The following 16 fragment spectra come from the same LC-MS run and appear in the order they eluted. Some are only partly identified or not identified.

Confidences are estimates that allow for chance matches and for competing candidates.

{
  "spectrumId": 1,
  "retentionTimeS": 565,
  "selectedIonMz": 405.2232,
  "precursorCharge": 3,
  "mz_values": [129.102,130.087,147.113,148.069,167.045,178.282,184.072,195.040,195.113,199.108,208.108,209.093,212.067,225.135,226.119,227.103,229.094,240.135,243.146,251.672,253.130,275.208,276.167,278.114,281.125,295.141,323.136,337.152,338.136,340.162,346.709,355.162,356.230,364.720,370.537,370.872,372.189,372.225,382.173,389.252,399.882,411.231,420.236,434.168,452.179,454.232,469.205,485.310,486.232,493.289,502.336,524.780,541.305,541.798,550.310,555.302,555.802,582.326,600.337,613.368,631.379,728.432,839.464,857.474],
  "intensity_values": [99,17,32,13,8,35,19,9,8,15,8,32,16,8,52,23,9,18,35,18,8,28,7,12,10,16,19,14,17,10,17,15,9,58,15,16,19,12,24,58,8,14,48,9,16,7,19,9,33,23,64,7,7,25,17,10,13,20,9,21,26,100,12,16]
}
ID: NNKEPELNKK (99%)
Explained intensity: 68%
Peak labels: 728.432 = y6 | 129.102 = y1-H2O | 502.336 = y4 | 364.720 = y6++ | 389.252 = y3 | 420.236 = y7-H2O++ | 243.146 = internal NK | 486.232 = b4 | 209.093 = internal EP-H2O | 147.113 = y1 | 275.208 = y2 | 631.379 = y5 | 541.798 = y9-NH3++ | 493.289 = y8++ | 227.103 = internal EP | 613.368 = y5-H2O | 582.326 = internal PELNK | 469.205 = b4-NH3 | 372.189 = internal NKE | 251.672 = y4++ | 130.087 = y1-NH3 | 550.310 = y9++ | 857.474 = y7 | 212.067 = b2-NH3 | 199.108 = internal EP-CO | 372.225 = y3-NH3 | 839.464 = y7-H2O | 340.162 = b3-NH3 | 229.094 = b2 | 485.310 = y4-NH3 | 356.230 = internal LNK | 454.232 = internal PELN | 541.305 = y9-H2O++

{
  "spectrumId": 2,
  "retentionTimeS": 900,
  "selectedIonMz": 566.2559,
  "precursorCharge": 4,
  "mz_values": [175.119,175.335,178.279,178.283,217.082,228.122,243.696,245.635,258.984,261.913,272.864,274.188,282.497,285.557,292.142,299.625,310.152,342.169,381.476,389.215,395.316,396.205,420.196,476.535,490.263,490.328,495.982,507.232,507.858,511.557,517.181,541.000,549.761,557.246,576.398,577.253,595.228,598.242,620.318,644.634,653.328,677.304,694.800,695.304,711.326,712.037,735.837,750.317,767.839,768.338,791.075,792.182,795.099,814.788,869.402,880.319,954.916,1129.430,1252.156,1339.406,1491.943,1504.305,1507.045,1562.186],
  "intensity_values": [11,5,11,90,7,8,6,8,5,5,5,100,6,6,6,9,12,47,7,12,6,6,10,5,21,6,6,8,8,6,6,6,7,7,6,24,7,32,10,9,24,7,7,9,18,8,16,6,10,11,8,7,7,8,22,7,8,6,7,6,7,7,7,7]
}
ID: TAQQC[Carbamidomethyl]IQAHAHM[Oxidation]SEYTDVR (90%)
Explained intensity: 28%
Peak labels: 274.188 = y2 | 653.328 = y5 | 577.253 = y9++ | 869.402 = y7 | 490.263 = y4 | 389.215 = y3 | 175.119 = y1 | 245.635 = y4++

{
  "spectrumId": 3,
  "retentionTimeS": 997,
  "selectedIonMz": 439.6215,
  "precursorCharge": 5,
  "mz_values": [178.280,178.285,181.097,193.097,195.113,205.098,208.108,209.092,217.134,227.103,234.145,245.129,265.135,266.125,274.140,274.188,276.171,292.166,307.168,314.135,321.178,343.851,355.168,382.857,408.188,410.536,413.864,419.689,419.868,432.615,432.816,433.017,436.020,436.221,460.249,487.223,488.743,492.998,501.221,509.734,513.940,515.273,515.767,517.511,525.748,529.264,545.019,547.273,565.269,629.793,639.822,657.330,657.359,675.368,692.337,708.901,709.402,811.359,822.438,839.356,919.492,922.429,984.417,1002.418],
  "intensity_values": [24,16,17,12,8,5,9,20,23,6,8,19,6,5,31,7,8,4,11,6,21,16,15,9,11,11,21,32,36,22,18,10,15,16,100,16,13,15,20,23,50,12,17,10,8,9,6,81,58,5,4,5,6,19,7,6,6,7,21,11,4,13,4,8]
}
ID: QPTERDEYKQPFKPESSK (90%)
Explained intensity: 59%
Peak labels: 460.249 = y8++ | 547.273 = y5 | 565.269 = b9-H2O++ | 419.689 = b7-H2O++ | 274.140 = y5++ | 217.134 = internal PF-CO | 822.438 = y7 | 321.178 = y3 | 209.092 = b2-NH3 | 501.221 = b8-H2O++ | 675.368 = y6 | 245.129 = internal PF | 515.767 = y9-NH3++ | 436.221 = precursor-NH3^5 | 355.168 = b6-H2O++ | 436.020 = precursor-H2O^5 | 515.273 = y9-H2O++ | 839.356 = b7-NH3 | 307.168 = y8+++ | 208.108 = b2-H2O | 529.264 = y5-H2O | 276.171 = internal FK | 1002.418 = b8-NH3 | 234.145 = y2 | 314.135 = internal PES | 227.103 = internal PE | 657.359 = y6-H2O | 265.135 = y5-H2O++ | 629.793 = b10-NH3++ | 292.166 = internal YK | 919.492 = y8

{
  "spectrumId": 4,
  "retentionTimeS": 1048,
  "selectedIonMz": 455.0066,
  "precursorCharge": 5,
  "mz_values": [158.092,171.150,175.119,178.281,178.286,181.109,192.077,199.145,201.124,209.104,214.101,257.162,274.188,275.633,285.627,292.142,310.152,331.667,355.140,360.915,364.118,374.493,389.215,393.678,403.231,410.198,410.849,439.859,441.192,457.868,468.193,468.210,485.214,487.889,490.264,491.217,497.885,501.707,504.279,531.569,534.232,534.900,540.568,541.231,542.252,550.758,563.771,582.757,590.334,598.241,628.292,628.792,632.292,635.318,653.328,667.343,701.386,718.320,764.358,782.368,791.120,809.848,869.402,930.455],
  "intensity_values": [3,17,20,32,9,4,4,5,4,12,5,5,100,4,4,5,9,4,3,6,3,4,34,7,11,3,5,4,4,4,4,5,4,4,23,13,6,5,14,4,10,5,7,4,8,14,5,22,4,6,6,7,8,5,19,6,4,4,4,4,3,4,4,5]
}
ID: TAHQC[Carbamidomethyl]IQAHAHM[Oxidation]SEYTDVR (99%)
Explained intensity: 51%
Peak labels: 274.188 = y2 | 389.215 = y3 | 490.264 = y4 | 175.119 = y1 | 653.328 = y5 | 550.758 = b10-H2O++ | 209.104 = internal AH | 310.152 = b3 | 628.792 = b11++ isotope | 598.241 = b5 | 628.292 = b11++ | 635.318 = y5-H2O | 468.210 = b12+++ | 257.162 = y2-NH3 | 292.142 = b3-H2O | 764.358 = y6-H2O | 809.848 = b14++ | 782.368 = y6 | 181.109 = internal AH-CO | 869.402 = y7 | 158.092 = y1-NH3 | 364.118 = internal M[Oxidation]SE

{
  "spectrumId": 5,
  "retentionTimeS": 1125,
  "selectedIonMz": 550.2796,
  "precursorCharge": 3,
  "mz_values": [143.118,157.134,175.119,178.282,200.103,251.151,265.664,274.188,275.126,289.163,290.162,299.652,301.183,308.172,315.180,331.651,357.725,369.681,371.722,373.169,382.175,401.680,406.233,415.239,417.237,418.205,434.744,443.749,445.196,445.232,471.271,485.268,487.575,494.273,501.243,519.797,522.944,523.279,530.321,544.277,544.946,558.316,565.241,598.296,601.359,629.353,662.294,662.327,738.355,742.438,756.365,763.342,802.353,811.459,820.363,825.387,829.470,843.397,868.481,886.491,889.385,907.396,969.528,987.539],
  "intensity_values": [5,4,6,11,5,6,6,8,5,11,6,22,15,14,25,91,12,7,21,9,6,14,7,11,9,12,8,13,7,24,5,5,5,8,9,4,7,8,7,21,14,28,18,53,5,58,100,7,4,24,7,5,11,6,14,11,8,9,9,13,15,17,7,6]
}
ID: GLHHIALSGTPM[Oxidation]ENR (99%)
Explained intensity: 86%
Peak labels: 662.294 = y5 | 331.651 = y5++ | 629.353 = b6 | 598.296 = y5-CH4SO | 558.316 = b5 | 315.180 = b6++ | 742.438 = b7 | 445.232 = b4 | 299.652 = y5-CH4SO++ | 544.277 = precursor-H2O+++ | 371.722 = b7++ | 565.241 = y4 | 907.396 = y8 | 889.385 = y8-H2O | 401.680 = y7-H2O++ | 308.172 = b3 | 820.363 = y7 | 443.749 = b9++ | 886.491 = b9 | 418.205 = y3 | 289.163 = y2 | 415.239 = b8++ | 802.353 = y7-H2O | 868.481 = b9-H2O | 373.169 = y6-H2O++ | 417.237 = a4 | 843.397 = y8-CH4SO | 501.243 = y4-CH4SO | 434.744 = b9-H2O++ | 829.470 = b8 | 494.273 = b10++ | 969.528 = b10-H2O | 662.327 = y12-H2O++ | 530.321 = a5 | 445.196 = y8-H2O++ | 406.233 = b8-H2O++ | 756.365 = y7-CH4SO | 175.119 = y1 | 811.459 = b8-H2O | 382.175 = y6++ | 251.151 = internal LH | 987.539 = b10 | 290.162 = b3-H2O | 485.268 = b10-H2O++ | 763.342 = y6 | 275.126 = internal HH | 601.359 = a6 | 143.118 = a2

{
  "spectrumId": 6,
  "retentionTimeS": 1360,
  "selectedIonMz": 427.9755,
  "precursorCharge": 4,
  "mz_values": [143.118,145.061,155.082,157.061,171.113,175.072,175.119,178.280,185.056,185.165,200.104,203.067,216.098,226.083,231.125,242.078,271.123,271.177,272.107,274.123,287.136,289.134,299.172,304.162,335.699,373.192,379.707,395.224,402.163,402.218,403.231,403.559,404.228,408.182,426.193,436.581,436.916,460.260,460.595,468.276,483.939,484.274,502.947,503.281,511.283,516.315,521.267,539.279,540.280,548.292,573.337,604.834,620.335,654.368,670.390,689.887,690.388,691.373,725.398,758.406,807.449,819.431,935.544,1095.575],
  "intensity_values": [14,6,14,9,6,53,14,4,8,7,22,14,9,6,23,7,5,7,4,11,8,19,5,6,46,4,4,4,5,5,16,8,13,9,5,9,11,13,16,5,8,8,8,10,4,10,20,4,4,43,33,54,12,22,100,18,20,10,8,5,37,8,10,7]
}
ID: DSGAAVIC[Carbamidomethyl]KHPGIVER (99%)
Explained intensity: 84%
Peak labels: 670.390 = y6 | 604.834 = y10++ | 175.072 = a2 | 335.699 = y6++ | 548.292 = y9++ | 807.449 = y7 | 573.337 = y5 | 654.368 = y11++ | 200.104 = internal GAA | 690.388 = y12++ isotope | 289.134 = internal C[Carbamidomethyl]K | 689.887 = y12++ | 460.595 = y12+++ isotope | 403.231 = y3 | 143.118 = internal AV-CO | 155.082 = internal PG | 175.119 = y1 | 203.067 = b2 | 460.260 = y12+++ | 404.228 = y7++ | 274.123 = internal IC[Carbamidomethyl] | 436.916 = y11+++ isotope | 935.544 = y8 | 503.281 = y14+++ isotope | 516.315 = y4 | 216.098 = internal SGA | 436.581 = y11+++ | 484.274 = y13+++ isotope | 483.939 = y13+++ | 403.559 = y10+++ | 185.056 = b2-H2O | 287.136 = y2-NH3 | 502.947 = y14+++ | 242.078 = b3-H2O | 1095.575 = y9 | 145.061 = internal SG | 304.162 = y2 | 171.113 = internal AV | 468.276 = y8++ | 402.218 = internal IC[Carbamidomethyl]K | 299.172 = internal GAAV | 402.163 = b5 | 426.193 = internal C[Carbamidomethyl]KH | 539.279 = internal IC[Carbamidomethyl]KH | 395.224 = y7-H2O++ | 373.192 = internal VIC[Carbamidomethyl]

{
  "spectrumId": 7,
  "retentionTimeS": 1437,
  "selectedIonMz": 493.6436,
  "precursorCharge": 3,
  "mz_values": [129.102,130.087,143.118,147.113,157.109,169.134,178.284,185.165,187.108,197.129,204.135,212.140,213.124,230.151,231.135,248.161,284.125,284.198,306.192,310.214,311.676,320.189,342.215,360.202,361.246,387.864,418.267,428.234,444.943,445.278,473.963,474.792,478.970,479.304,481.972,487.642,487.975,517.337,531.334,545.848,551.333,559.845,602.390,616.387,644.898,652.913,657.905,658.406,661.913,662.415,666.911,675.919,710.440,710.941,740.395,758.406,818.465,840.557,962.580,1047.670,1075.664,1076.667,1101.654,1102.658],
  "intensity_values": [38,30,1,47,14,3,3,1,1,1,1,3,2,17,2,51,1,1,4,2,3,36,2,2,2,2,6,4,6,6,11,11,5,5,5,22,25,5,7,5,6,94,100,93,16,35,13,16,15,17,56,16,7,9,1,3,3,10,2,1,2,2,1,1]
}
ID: RPATGRPVLLGITK (99%)
Explained intensity: 73%
Peak labels: 559.845 = b11++ | 616.387 = b12++ | 666.911 = b13++ | 248.161 = y2 | 147.113 = y1 | 129.102 = y1-H2O | 320.189 = b6++ | 652.913 = y13-H2O++ | 130.087 = y1-NH3 | 487.975 = precursor-NH3+++ | 487.642 = precursor-H2O+++ | 662.415 = y13++ isotope | 230.151 = y2-H2O | 658.406 = b13-H2O++ isotope | 661.913 = y13++ | 657.905 = b13-H2O++ | 474.792 = b9++ | 840.557 = y8 | 531.334 = b10++ | 551.333 = b11-NH3++ | 418.267 = y4 | 311.676 = b6-NH3++ | 169.134 = internal PV-CO | 818.465 = b8-NH3 | 360.202 = b7-NH3++ | 231.135 = y2-NH3 | 361.246 = y3 | 310.214 = internal PVL | 1102.658 = b11-NH3 isotope | 1101.654 = b11-NH3 | 197.129 = internal PV | 284.198 = internal LLG

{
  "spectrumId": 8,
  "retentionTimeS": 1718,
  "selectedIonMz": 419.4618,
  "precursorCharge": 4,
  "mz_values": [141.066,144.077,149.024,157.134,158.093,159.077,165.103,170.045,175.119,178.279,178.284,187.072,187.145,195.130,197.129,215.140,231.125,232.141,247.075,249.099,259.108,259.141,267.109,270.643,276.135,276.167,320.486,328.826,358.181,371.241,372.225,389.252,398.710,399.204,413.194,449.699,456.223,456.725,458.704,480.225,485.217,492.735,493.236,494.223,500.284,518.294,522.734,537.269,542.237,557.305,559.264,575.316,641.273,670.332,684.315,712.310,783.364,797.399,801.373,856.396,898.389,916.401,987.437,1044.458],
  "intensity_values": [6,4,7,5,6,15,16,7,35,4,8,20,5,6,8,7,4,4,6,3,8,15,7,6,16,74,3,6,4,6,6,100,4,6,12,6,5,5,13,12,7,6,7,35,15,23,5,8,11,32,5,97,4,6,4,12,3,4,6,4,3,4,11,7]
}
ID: FQHEKMDAIGELTR (99%)
Explained intensity: 77%
Peak labels: 389.252 = y3 | 575.316 = y5 | 276.167 = y2 | 494.223 = b8++ | 175.119 = y1 | 557.305 = y5-H2O | 518.294 = y4 | 187.072 = internal DA | 276.135 = b2 | 500.284 = y4-H2O | 259.141 = y2-NH3 | 159.077 = internal DA-CO | 458.704 = b7++ | 413.194 = b3 | 987.437 = b8 | 542.237 = b4 | 259.108 = b2-NH3 | 197.129 = internal LT-H2O | 267.109 = internal HE | 485.217 = b8-H2O++ | 215.140 = internal LT | 371.241 = y3-H2O | 801.373 = b6 | 449.699 = b7-H2O++ | 247.075 = internal MD | 670.332 = b5 | 195.130 = y3++ | 158.093 = y1-NH3 | 372.225 = y3-NH3 | 187.145 = internal LT-CO | 916.401 = b7 | 249.099 = internal HE-H2O | 898.389 = b7-H2O | 783.364 = b6-H2O

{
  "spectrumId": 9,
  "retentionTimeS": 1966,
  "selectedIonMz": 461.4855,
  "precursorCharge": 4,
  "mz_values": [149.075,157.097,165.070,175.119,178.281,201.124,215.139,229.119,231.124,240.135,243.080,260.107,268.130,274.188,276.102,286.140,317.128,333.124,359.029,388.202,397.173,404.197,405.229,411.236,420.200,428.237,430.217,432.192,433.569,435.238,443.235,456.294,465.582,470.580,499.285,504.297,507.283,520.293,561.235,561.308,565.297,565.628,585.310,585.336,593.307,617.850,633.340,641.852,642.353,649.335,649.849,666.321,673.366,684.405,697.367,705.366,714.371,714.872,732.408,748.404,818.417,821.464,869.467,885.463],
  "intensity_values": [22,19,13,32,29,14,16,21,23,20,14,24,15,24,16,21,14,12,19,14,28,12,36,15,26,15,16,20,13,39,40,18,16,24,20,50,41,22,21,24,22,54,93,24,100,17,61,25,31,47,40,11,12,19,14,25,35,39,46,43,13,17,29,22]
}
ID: M[Oxidation]QGVEIGDKHVEVMVR (98%)
Explained intensity: 38%
Peak labels: 585.310 = y10++ | 633.340 = y5 | 504.297 = y4 | 732.408 = y6 | 435.238 = y7++ | 405.229 = y3 | 175.119 = y1 | 642.353 = y11++ isotope | 869.467 = y7 | 641.852 = y11++ | 274.188 = y2 | 561.235 = b5 | 286.140 = internal GVE | 432.192 = b4 | 499.285 = y8++ | 276.102 = b2 | 268.130 = internal GVE-H2O | 428.237 = y11+++ | 697.367 = y12-H2O++ | 388.202 = y3-NH3 | 404.197 = a4 | 333.124 = b3

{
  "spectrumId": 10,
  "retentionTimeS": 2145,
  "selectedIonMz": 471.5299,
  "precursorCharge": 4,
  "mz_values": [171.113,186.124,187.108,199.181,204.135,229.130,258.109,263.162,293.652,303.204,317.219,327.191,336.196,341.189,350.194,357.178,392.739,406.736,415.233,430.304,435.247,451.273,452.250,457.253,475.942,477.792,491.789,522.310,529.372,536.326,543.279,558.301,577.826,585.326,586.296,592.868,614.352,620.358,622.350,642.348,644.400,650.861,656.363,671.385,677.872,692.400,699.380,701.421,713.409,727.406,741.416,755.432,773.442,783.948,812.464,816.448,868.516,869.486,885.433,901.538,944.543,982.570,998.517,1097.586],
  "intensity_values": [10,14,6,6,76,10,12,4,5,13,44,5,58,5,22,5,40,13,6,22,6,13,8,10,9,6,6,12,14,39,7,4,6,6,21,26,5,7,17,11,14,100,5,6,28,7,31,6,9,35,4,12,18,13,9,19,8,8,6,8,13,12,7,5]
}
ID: IDNDKLLLDSINRLIK (60%)
Peak labels: 536.326 = y9++ | 699.380 = b6 | 677.872 = b12++ | 592.868 = y10++ | 350.194 = b6++ | 586.296 = b5 | 529.372 = y4 | 406.736 = b7++ | 812.464 = b7 | 671.385 = a6 | 341.189 = b6-H2O++ | 293.652 = b5++

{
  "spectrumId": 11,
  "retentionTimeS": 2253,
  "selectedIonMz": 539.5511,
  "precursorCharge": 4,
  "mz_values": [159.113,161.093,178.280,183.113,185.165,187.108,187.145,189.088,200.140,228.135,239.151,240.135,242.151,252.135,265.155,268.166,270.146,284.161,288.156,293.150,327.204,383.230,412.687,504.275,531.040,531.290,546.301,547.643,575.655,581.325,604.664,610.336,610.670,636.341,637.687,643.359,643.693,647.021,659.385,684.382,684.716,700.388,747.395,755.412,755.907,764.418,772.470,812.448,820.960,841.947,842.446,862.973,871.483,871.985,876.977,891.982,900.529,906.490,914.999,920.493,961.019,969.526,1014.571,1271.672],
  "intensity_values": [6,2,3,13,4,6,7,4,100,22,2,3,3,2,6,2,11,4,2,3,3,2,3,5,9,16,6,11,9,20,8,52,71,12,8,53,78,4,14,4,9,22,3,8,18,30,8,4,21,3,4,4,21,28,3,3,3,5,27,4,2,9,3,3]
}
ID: NIVSTIQKEQNQIIRNEK (99%)
Explained intensity: 81%
Peak labels: 200.140 = a2 | 643.693 = y16+++ isotope | 610.670 = y15+++ isotope | 643.359 = y16+++ | 610.336 = y15+++ | 764.418 = y12++ | 871.985 = y14++ isotope | 914.999 = y15++ | 228.135 = b2 | 700.388 = y11++ | 820.960 = y13++ | 871.483 = y14++ | 581.325 = y14+++ | 755.907 = y12-NH3++ | 659.385 = y5 | 636.341 = y10++ | 270.146 = internal VST-H2O | 547.643 = y13+++ | 755.412 = y12-H2O++ | 772.470 = y6 | 546.301 = y4 | 159.113 = internal VS-CO | 187.108 = internal VS | 906.490 = y15-NH3++ | 862.973 = y14-NH3++ | 189.088 = internal ST | 812.448 = y13-NH3++ | 327.204 = b3 | 1271.672 = y10 | 1014.571 = y8 | 900.529 = y7 | 242.151 = internal IQ | 288.156 = internal VST | 161.093 = internal ST-CO

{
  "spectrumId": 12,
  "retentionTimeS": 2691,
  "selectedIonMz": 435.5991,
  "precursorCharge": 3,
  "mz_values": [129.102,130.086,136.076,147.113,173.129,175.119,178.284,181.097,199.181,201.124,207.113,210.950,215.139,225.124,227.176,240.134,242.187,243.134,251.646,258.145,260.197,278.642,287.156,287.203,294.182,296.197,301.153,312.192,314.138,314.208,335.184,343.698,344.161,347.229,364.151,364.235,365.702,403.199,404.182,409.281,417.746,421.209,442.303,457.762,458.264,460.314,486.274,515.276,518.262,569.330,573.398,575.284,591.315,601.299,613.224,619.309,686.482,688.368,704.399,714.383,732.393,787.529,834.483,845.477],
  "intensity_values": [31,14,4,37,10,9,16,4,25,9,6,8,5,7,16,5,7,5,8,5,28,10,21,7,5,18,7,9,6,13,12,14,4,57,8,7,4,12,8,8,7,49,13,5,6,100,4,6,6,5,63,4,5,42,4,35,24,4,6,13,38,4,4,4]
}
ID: KEYPTLILSLK (99%)
Explained intensity: 78%
Peak labels: 460.314 = y4 | 573.398 = y5 | 347.229 = y3 | 421.209 = b3 | 601.299 = b5-H2O | 732.393 = b6 | 147.113 = y1 | 619.309 = b5 | 129.102 = y1-H2O | 260.197 = y2 | 199.181 = internal LI-CO | 686.482 = y6 | 296.197 = internal ILS-H2O | 227.176 = internal LI | 130.086 = y1-NH3 | 442.303 = y4-H2O | 714.383 = b6-H2O | 314.208 = internal ILS | 403.199 = b3-H2O | 173.129 = internal LS-CO | 201.124 = internal LS | 312.192 = internal PTL | 404.182 = b3-NH3 | 242.187 = y2-H2O | 301.153 = b5-H2O++ | 287.203 = y5++ | 704.399 = a6 | 518.262 = b4 | 240.134 = b2-H2O | 294.182 = internal PTL-H2O | 258.145 = b2 | 215.139 = internal TL | 591.315 = a5 | 136.076 = immonium Y | 845.477 = b7 | 787.529 = y7

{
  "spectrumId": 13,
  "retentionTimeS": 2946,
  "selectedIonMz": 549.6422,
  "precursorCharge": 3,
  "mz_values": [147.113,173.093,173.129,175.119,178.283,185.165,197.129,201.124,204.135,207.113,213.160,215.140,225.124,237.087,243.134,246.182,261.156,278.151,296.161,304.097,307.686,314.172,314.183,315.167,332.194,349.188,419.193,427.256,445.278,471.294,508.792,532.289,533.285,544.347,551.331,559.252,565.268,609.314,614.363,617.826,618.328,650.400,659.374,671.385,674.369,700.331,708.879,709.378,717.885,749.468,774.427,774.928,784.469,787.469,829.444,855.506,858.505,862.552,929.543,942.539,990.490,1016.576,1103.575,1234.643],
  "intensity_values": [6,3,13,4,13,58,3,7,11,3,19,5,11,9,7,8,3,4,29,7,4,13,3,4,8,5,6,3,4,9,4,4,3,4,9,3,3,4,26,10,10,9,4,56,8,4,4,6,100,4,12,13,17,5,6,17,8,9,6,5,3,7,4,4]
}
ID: VISIWSSSKDVIQGK (99%)
Explained intensity: 48%
Peak labels: 717.885 = y13++ | 185.165 = a2 | 213.160 = b2 | 173.129 = internal IS-CO | 774.928 = y14++ isotope | 774.427 = y14++ | 204.135 = y2 | 618.328 = y11++ isotope | 617.826 = y11++ | 674.369 = y12++ | 332.194 = y3 | 201.124 = internal IS | 147.113 = y1 | 709.378 = y13-NH3++ | 787.469 = y7 | 708.879 = y13-H2O++ | 1103.575 = b10 | 1234.643 = y11 | 315.167 = y3-NH3 | 609.314 = y11-NH3++ | 544.347 = y5 | 659.374 = y6 | 445.278 = y4 | 314.183 = y3-H2O

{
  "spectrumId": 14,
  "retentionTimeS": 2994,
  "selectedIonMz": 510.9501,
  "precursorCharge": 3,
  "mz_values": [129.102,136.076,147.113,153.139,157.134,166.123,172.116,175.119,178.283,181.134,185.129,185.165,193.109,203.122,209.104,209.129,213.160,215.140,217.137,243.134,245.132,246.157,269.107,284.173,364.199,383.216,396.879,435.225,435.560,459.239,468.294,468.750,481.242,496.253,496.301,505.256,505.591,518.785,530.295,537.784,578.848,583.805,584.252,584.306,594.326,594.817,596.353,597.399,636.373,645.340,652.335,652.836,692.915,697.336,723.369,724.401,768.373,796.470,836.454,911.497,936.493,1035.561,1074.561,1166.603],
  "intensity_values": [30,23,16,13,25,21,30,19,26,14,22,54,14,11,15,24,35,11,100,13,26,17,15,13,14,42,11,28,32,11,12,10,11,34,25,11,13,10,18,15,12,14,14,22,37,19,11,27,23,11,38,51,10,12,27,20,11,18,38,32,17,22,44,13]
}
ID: MIVLYDSLQLAHK (99%)
Explained intensity: 26%
Peak labels: 217.137 = a2 | 1074.561 = y9 | 594.326 = y10++ | 911.497 = y8 | 129.102 = y1-H2O | 245.132 = b2 | 136.076 = immonium Y | 796.470 = y7 | 147.113 = y1 | 537.784 = y9++ | 284.173 = y2 | 468.294 = y4 | 596.353 = y5

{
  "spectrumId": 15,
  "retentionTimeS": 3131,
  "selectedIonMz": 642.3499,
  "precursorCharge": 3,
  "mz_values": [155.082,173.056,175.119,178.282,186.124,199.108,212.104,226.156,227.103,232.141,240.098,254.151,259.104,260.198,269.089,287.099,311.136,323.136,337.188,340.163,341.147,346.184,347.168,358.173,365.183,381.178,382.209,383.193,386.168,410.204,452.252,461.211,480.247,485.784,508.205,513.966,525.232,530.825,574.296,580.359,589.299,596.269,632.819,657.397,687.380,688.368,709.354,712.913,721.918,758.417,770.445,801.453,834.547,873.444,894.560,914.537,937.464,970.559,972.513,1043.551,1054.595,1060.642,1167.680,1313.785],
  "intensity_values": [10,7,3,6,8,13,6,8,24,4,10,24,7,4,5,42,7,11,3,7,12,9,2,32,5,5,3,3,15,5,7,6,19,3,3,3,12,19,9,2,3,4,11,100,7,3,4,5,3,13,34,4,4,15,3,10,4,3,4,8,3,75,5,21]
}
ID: GDNVPEPGVPESFKVLIK (99%)
Explained intensity: 65%
Peak labels: 657.397 = y12++ | 1060.642 = y9 | 287.099 = b3 | 770.445 = y14++ | 358.173 = a4 | 227.103 = internal PE | 254.151 = internal PGV | 1313.785 = y12 | 480.247 = internal PEPGV | 530.825 = y9++ | 386.168 = b4 | 199.108 = internal PE-CO | 155.082 = internal PG | 173.056 = b2 | 259.104 = a3 | 381.178 = internal PEPG | 712.913 = y13-H2O++ | 269.089 = b3-H2O | 834.547 = y7 | 260.198 = y2 | 688.368 = internal PESFKV | 721.918 = y13++ | 383.193 = internal EPGV | 589.299 = internal PESFK | 580.359 = y10++

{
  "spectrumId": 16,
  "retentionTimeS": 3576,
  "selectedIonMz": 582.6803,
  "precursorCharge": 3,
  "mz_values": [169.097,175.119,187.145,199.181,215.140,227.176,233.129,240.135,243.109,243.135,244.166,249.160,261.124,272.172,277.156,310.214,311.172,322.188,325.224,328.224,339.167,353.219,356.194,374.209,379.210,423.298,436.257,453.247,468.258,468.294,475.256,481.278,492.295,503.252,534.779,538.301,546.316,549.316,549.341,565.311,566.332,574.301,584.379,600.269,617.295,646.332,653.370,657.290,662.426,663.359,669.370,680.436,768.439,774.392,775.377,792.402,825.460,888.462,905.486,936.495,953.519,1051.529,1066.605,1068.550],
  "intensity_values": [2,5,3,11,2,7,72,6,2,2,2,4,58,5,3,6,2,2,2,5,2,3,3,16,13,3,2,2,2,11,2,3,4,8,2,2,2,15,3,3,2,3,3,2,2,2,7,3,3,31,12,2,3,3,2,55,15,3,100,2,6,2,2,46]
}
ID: IITIPAALQGVSNPVPR (99%)
Explained intensity: 18%
Peak labels: 825.460 = y8 | 669.370 = y6 | 468.294 = y4 | 199.181 = a2 | 653.370 = y13++ | 227.176 = b2 | 310.214 = b3-H2O | 953.519 = y9 | 272.172 = y2 | 328.224 = b3 | 175.119 = y1 | 423.298 = b4-H2O | 565.311 = y5-NH3 | 662.426 = b7-H2O | 768.439 = y7 | 680.436 = b7 | 468.258 = y9-H2O++ | 936.495 = y9-NH3 | 1066.605 = y10

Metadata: Digestion: trypsin. Note that the instrument was Orbitrap Fusion Lumos.